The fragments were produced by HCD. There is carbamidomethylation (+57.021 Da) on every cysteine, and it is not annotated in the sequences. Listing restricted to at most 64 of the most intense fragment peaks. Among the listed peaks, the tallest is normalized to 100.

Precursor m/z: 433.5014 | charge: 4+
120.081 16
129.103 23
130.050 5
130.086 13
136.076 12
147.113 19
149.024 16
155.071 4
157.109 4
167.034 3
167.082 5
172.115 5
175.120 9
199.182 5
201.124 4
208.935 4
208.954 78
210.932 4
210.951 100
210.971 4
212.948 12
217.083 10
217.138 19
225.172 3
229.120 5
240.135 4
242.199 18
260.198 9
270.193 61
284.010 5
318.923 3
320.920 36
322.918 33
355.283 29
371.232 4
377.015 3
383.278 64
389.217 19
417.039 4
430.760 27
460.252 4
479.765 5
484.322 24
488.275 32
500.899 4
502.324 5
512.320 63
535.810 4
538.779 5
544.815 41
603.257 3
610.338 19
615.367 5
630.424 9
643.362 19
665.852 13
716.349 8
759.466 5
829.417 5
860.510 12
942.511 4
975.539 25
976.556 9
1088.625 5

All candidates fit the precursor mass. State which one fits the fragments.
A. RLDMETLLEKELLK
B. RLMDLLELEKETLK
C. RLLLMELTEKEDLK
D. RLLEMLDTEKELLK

Select D (RLLEMLDTEKELLK).

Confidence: very strong
Interpreted peaks: {"147.11": "y1", "260.20": "y2", "502.32": "y4", "630.42": "y5", "759.47": "y6", "860.51": "y7", "430.76": "y7^2", "975.54": "y8", "488.28": "y8^2", "1088.63": "y9", "544.82": "y9^2", "610.34": "y10^2", "270.19": "b2", "383.28": "b3", "512.32": "b4", "643.36": "b5", "129.10": "y1-H2O", "130.09": "y1-NH3", "371.23": "y6-H2O^2", "479.77": "y8-NH3^2", "535.81": "y9-H2O^2", "665.85": "y11-H2O^2", "242.20": "a2", "355.28": "a3", "484.32": "a4", "615.37": "a5", "201.12": "int(LD-CO)", "217.08": "int(DT)", "229.12": "int(LD)"}